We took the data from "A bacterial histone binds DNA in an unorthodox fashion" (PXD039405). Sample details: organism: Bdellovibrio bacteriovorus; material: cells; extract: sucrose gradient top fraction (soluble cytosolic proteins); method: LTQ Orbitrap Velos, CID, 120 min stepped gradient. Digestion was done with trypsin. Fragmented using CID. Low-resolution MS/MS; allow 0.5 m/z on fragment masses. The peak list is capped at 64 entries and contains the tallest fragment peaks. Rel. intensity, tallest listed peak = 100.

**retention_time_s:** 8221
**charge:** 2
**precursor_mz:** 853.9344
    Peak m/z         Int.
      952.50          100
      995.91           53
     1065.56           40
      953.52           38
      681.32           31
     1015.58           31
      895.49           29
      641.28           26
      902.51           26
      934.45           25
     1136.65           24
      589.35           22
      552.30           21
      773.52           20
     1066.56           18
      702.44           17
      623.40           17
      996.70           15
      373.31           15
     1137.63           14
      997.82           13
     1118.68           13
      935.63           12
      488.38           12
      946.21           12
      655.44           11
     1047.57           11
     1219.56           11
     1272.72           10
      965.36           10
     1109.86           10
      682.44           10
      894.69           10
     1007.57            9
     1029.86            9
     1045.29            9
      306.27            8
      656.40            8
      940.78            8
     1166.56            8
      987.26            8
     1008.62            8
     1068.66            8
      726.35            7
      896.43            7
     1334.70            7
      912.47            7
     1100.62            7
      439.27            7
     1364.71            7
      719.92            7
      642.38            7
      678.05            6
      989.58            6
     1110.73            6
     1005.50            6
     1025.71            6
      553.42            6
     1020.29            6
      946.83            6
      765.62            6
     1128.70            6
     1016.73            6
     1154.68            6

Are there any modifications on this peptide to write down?
Modifications to report: none.

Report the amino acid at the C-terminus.
R, arginine.

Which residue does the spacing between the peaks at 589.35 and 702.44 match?
The step is 113.09; leucine or isoleucine (L/I) has residue mass 113.08 and matches it.

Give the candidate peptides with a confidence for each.
  ESAFGSLLEAITDPTR (prob. 0.99)

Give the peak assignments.
373.31 [y3] | 488.38 [y4] | 589.35 [y5] | 702.44 [y6] | 773.52 [y7] | 902.51 [y8] | 934.45 [b9] | 935.63 [b9 13C] | 1005.50 [b10] | 1015.58 [y9] | 1016.73 [y9 13C] | 1100.62 [b11-H2O] | 1118.68 [b11] | 1128.70 [y10] | 1219.56 [b12] | 1272.72 [y12] | 1334.70 [b13]

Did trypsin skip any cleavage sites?
No missed sites.

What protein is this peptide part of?
Methylenetetrahydrofolate--tRNA-(uracil-5-)-methyltransferase TrmFO (trmFO, Q6MHW5, Bdellovibrio bacteriovorus), residues 381 to 396.

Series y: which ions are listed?
y3, y4, y5, y6, y7, y8, y9, y10 and y12.

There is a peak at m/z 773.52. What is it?
m/z 773.52 = y7; the last 7 residues (AITDPTR), charge 1+.